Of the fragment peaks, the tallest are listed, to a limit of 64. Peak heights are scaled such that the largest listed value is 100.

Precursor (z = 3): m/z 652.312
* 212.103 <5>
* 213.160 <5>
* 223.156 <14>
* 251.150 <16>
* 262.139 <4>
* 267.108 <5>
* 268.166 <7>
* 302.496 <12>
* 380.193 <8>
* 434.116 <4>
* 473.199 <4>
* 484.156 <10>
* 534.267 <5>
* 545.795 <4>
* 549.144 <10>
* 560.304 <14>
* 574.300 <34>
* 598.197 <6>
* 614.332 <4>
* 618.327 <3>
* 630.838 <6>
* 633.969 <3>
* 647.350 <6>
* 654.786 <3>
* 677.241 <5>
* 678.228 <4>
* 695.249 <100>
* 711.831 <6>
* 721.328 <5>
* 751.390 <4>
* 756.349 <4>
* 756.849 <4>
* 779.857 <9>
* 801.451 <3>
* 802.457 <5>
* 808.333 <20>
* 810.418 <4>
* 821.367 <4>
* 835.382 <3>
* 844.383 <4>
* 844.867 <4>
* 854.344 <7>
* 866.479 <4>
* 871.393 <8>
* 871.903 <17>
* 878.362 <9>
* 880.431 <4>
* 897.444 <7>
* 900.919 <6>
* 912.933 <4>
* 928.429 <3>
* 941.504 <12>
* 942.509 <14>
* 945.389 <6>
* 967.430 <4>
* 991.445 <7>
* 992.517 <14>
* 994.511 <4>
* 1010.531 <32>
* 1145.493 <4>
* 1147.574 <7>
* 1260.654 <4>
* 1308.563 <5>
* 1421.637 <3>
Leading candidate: GPLEHLYSLHIPNC(+119.00)DK 90%
Modified residues: cysteinylation on C14
Theoretical neutral mass: 1953.9077 Da
Bond coverage: 13 of 15
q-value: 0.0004
Source protein: Insulin-like growth factor-binding protein 2 (IGFBP2, P18065)
Residues: 248-263
Precursor neutral mass: 1953.914 Da
Peak identities:
* 212.103 <5> internal-PN
* 213.160 <5> ?
* 223.156 <14> internal-HL-CO
* 251.150 <16> internal-HL
* 262.139 <4> y2
* 267.108 <5> internal-EH
* 268.166 <7> b3
* 302.496 <12> ?
* 380.193 <8> internal-LEH
* 434.116 <4> internal-PNC(+119.00)
* 473.199 <4> y7++
* 484.156 <10> y3
* 534.267 <5> b5
* 545.795 <4> ?
* 549.144 <10> internal-PNC(+119.00)D
* 560.304 <14> ?
* 574.300 <34> b10++
* 598.197 <6> y4
* 614.332 <4> ?
* 618.327 <3> ?
* 630.838 <6> b11++
* 633.969 <3> ?
* 647.350 <6> b6
* 654.786 <3> y10++
* 677.241 <5> y5-H2O
* 678.228 <4> y5-NH3
* 695.249 <100> y5
* 711.831 <6> ?
* 721.328 <5> ?
* 751.390 <4> ?
* 756.349 <4> ?
* 756.849 <4> ?
* 779.857 <9> y12++
* 801.451 <3> ?
* 802.457 <5> ?
* 808.333 <20> y6
* 810.418 <4> b7
* 821.367 <4> ?
* 835.382 <3> y13-H2O++
* 844.383 <4> y13++
* 844.867 <4> ?
* 854.344 <7> ?
* 866.479 <4> ?
* 871.393 <8> ?
* 871.903 <17> ?
* 878.362 <9> ?
* 880.431 <4> ?
* 897.444 <7> b8
* 900.919 <6> y14++
* 912.933 <4> ?
* 928.429 <3> ?
* 941.504 <12> ?
* 942.509 <14> ?
* 945.389 <6> y7
* 967.430 <4> ?
* 991.445 <7> ?
* 992.517 <14> b9-H2O
* 994.511 <4> ?
* 1010.531 <32> b9
* 1145.493 <4> y9
* 1147.574 <7> b10
* 1260.654 <4> b11
* 1308.563 <5> y10
* 1421.637 <3> y11

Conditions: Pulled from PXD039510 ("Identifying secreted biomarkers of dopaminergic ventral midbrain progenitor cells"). The biological source of the sample is Homo sapiens. Conditions of this sample: method: label-free LC-MS/MS, Q Exactive HF-X. Digested with trypsin. Fragmentation was done with HCD.